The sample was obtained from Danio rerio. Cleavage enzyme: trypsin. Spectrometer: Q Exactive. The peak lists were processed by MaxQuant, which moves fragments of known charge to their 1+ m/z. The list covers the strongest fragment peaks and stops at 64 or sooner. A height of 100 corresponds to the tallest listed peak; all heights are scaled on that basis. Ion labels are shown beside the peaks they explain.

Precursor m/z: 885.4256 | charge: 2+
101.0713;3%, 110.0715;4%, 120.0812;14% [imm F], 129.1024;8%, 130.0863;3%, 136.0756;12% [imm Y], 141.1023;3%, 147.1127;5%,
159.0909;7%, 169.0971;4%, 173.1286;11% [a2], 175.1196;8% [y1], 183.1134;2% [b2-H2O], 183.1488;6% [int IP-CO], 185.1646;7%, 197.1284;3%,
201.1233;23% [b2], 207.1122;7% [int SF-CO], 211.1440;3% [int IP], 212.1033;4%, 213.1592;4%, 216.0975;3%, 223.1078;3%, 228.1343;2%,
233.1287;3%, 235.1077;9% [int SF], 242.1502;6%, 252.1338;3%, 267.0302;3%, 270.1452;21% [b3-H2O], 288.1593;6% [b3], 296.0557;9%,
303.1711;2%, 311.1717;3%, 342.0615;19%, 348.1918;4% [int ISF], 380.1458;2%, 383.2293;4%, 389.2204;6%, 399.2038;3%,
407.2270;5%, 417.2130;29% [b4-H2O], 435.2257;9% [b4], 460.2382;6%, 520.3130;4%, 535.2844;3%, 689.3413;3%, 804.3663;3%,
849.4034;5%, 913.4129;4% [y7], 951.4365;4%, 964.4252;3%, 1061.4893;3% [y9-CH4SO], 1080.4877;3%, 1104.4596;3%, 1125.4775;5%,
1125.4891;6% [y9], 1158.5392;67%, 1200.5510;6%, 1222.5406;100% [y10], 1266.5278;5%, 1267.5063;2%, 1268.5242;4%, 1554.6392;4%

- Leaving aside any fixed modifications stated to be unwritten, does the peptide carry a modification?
  The answer is yes: oxidation on M14.

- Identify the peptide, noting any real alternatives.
  SISFIPPDGEYELM[+15.9949]R [99%]

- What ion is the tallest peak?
  The ion y10 accounts for m/z 1222.5406: the last 10 residues (PPDGEYELMR), charge 1+.

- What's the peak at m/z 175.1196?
  m/z 175.1196 is labelled y1, which refers to the last residue (R), charge 1+.

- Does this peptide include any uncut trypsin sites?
  Zero.